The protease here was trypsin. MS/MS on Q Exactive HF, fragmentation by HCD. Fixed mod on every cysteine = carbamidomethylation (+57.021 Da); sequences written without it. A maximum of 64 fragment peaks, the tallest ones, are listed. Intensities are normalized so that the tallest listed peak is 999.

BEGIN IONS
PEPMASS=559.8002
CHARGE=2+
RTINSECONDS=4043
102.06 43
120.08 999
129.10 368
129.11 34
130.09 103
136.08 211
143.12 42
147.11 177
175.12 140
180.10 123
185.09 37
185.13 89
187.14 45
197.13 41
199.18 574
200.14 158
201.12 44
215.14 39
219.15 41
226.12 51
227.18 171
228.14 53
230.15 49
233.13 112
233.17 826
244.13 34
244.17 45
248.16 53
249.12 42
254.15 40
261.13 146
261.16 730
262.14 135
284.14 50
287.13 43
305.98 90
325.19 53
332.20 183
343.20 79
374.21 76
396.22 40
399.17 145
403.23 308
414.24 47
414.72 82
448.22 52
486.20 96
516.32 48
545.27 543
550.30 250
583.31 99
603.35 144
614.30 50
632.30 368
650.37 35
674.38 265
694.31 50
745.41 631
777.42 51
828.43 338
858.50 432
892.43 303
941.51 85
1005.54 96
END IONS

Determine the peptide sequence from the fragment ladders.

Precursor at m/z 559.8002 and 2+, hence neutral mass 1117.586 Da.

y series, read from the C-terminus, beginning at water plus a proton (19.018):
y1 147.11: +128.09 = K
y2 262.14: +115.03 = D
y3 448.22: +186.08 = W
y4 545.27: +97.05 = P
y5 632.30: +87.03 = S
y7 892.43: +260.13 = a gap that may be L/I + M(+15.99), or P + Y (this step gives no order)
From the last y ion up to MH+: 226.16 = maybe L/I + L/I

b-ion ladder, read starting at the N-terminus, from a single proton (1.007):
b2 227.18: +226.17 = maybe L/I + L/I
b3 374.21: +147.03 = M(+15.99)

Across the two ladders, b 374.21 to the complement of y 632.30: 113.09 = L/I

That gives [gap 226.17]M(ox)LSPWDK; these steps do not settle the rest. Leu and Ile weigh the same, so both are written L.

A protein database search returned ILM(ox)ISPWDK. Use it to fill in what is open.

The gap of 226.17 is IL, calculated 226.168.
Its calculated mass is 1117.584 Da, and the precursor gives 1117.586.

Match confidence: 0.99
Peak labels: 129.10 [y1-H2O] | 130.09 [y1-NH3] | 147.11 [y1] | 199.18 [a2] | 227.18 [b2] | 244.13 [y2-H2O] | 262.14 [y2] | 374.21 [b3] | 399.17 [internal PWD] | 448.22 [y3] | 486.20 [internal SPWD] | 545.27 [y4] | 614.30 [y5-H2O] | 632.30 [y5] | 828.43 [y7-CH4SO] | 892.43 [y7] | 941.51 [y8-CH4SO]
Probable second peptide in the scan: IFLAASLAANK (2+, m/z 559.83): 261.16 [b2] | 332.20 [y3] | 403.23 [y4] | 516.32 [b5] | 603.35 [b6] | 674.38 [y7] | 858.50 [b9]